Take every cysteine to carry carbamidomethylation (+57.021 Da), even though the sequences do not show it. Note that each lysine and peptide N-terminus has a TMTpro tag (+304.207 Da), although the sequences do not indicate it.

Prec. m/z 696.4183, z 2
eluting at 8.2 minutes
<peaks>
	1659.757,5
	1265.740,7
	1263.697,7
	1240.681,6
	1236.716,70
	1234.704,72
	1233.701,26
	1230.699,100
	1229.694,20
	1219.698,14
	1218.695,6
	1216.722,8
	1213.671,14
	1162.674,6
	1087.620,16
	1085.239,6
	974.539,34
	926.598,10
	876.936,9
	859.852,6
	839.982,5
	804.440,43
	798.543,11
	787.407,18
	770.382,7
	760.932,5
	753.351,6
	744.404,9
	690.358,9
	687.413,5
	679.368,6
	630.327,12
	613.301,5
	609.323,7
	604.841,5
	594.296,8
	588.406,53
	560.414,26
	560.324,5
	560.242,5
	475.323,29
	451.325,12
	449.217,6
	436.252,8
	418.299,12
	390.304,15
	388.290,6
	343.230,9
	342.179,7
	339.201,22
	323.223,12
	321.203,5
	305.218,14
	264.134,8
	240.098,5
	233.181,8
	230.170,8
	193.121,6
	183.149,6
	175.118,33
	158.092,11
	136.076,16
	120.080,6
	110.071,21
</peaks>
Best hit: LGLPLQQYR 99%
Elemental formula: C58[13C]7H107N15[15N]2O16; Theoretical neutral mass: 1390.8257 Da; Mass error: -2.6 ppm; Backbone bonds with an ion: 6 of 8; Organism: Homo sapiens; Neutral mass: 1390.822 Da; Order not fixed by the main ion series: P4-L5, Q7-Y8
Peak annotations:
<peaks>
	1659.757,5 ?
	1265.740,7 ?
	1263.697,7 ?
	1240.681,6 ?
	1236.716,70 ?
	1234.704,72 ?
	1233.701,26 ?
	1230.699,100 ?
	1229.694,20 ?
	1219.698,14 ?
	1218.695,6 ?
	1216.722,8 ?
	1213.671,14 ?
	1162.674,6 ?
	1087.620,16 ?
	1085.239,6 ?
	974.539,34 y8
	926.598,10 b6
	876.936,9 ?
	859.852,6 ?
	839.982,5 ?
	804.440,43 y6
	798.543,11 b5
	787.407,18 y6-NH3
	770.382,7 ?
	760.932,5 ?
	753.351,6 ?
	744.404,9 ?
	690.358,9 y5-NH3
	687.413,5 precursor-H2O²⁺
	679.368,6 ?
	630.327,12 int(PLQQY)
	613.301,5 ?
	609.323,7 ?
	604.841,5 ?
	594.296,8 y4
	588.406,53 b3
	560.414,26 a3
	560.324,5 ?
	560.242,5 ?
	475.323,29 b2
	451.325,12 ?
	449.217,6 y3-NH3
	436.252,8 ?
	418.299,12 b1
	390.304,15 a1
	388.290,6 ?
	343.230,9 ?
	342.179,7 ?
	339.201,22 int(PLQ)
	323.223,12 ?
	321.203,5 ?
	305.218,14 ?
	264.134,8 ?
	240.098,5 ?
	233.181,8 ?
	230.170,8 ?
	193.121,6 ?
	183.149,6 ?
	175.118,33 y1
	158.092,11 y1-NH3
	136.076,16 Y immonium
	120.080,6 ?
	110.071,21 ?
</peaks>

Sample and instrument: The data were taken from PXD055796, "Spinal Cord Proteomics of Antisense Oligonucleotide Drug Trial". The sample material stems from Homo sapiens. Proteolysis: trypsin. MS instrument: Orbitrap Astral | fragmentation: HCD.